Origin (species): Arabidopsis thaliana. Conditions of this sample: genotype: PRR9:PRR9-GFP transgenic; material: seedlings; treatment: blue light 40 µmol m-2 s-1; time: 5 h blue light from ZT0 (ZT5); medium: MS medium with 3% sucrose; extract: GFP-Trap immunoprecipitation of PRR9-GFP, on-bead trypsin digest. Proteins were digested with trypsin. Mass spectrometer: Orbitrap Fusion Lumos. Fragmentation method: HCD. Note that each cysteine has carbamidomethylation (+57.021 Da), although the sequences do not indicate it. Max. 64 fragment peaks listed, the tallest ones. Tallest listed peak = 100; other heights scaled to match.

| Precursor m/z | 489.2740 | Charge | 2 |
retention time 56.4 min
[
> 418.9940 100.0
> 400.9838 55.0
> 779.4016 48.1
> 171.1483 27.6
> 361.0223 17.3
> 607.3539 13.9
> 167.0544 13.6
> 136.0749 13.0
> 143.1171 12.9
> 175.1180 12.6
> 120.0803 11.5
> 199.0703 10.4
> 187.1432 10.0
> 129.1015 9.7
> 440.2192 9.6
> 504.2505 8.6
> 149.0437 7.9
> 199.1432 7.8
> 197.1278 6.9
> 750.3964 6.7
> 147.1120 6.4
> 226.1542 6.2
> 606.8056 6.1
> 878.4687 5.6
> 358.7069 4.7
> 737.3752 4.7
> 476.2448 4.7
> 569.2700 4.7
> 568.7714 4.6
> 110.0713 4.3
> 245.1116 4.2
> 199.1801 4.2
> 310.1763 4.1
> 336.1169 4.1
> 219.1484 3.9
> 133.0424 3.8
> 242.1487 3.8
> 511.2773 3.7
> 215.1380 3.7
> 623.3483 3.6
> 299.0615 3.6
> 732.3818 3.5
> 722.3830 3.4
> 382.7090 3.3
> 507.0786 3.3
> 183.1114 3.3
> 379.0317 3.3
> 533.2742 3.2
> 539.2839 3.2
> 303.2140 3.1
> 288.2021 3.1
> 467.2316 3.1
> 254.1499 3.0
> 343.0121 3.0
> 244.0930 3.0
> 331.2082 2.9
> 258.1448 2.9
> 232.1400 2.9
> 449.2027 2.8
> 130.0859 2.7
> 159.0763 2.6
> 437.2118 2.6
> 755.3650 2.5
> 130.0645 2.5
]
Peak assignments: 175.1180 is y1; 232.1400 is y2; 331.2082 is y3; 607.3539 is y5; 722.3830 is y6; 779.4016 is y7; 878.4687 is y8; 199.1432 is b2; 171.1483 is a2; 336.1169 is int GDY; 449.2027 is int GDYL; 136.0749 is imm. Y
Assignment: VVGDYLVGR (99%)
Modifications: none
Matched intensity: 26%
Cleavages seen: 7 of 8
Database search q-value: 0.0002
Neutral mass: 976.533 Da